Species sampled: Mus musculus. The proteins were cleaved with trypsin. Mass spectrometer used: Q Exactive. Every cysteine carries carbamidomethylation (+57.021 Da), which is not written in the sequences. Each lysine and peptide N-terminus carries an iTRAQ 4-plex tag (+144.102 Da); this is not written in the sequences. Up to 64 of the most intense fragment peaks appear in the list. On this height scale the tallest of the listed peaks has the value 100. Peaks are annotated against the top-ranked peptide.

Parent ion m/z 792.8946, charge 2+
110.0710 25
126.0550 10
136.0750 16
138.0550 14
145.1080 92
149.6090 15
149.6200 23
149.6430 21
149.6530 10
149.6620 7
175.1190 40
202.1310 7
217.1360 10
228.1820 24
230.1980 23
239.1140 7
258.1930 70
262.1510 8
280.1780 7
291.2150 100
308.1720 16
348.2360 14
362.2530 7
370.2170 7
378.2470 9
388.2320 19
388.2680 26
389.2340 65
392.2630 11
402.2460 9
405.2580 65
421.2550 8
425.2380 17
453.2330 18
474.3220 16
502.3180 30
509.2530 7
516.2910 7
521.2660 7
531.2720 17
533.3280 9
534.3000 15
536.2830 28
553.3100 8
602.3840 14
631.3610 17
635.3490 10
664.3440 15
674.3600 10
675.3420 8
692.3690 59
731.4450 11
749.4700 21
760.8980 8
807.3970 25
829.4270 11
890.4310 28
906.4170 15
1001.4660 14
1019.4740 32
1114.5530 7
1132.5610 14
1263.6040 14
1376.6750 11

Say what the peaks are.
291.22: y1
405.26: y2
534.30: y3
635.35: y4
692.37: y5
807.40: y6
258.19: b1
389.23: b2
502.32: b3
631.36: b4
388.23: y2-NH3
516.29: y3-H2O
674.36: y5-H2O
675.34: y5-NH3
890.43: y7-CH4SO
1019.47: y8-CH4SO
1132.56: y9-CH4SO
1263.60: y10-CH4SO
829.43: b6-CH4SO
230.20: a1
474.32: a3
760.90: precursor-CH4SO++
145.11: cleaved tag

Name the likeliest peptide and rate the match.
LMIEM[+15.9949]DGTENK
Assignment confidence: very strong
Competing matches: none

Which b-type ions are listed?
b1, b2, b3 and b4.

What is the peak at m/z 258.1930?
m/z 258.1930 represents b1, namely the first residue (L), charge 1+.

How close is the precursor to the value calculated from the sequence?
The calculated value is m/z 792.8962, and the resulting error is -2.0 ppm.

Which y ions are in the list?
y1, y2, y3, y4, y5 and y6.